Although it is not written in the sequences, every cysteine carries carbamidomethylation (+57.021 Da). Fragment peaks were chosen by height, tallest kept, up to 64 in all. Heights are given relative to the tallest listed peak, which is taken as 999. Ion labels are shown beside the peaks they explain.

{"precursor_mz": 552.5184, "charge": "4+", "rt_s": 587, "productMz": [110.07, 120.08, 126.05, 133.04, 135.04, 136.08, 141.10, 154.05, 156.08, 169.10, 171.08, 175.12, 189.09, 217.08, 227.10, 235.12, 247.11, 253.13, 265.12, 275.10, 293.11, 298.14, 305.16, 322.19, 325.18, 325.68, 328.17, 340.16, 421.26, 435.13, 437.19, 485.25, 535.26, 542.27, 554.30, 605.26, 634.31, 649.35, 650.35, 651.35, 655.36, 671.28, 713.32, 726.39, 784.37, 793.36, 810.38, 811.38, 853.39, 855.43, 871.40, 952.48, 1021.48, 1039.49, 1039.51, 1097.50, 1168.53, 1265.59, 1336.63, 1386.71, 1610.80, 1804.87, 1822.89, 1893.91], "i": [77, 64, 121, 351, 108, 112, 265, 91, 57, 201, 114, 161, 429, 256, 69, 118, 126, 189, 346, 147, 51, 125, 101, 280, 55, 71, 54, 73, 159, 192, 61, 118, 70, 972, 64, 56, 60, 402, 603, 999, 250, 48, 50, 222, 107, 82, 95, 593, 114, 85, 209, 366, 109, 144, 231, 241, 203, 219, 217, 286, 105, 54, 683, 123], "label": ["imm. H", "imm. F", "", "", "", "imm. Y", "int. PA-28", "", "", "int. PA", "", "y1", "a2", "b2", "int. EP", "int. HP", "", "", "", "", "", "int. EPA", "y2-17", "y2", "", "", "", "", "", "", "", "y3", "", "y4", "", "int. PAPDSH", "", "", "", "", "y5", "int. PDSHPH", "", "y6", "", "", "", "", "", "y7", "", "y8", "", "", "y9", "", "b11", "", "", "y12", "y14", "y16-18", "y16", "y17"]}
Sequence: SEPAPDSHPHLSPEALGYFR
Chance of being right: 99%
Theoretical neutral mass: 2206.0443 Da; Precursor error: +0.1 ppm; Intensity explained: 47%; Bonds covered: 14 of 19; Residues whose order the peaks leave open: S1-E2, P5-D6, S7-H8, P9-L11

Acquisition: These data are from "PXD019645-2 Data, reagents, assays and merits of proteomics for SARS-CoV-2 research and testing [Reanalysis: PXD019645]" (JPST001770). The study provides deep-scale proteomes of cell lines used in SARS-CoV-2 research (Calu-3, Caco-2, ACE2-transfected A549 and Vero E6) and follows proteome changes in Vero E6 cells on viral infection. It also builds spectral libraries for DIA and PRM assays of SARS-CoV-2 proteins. Cleaved with trypsin. The mass spectrometer used for acquisition was Orbitrap Fusion Lumos.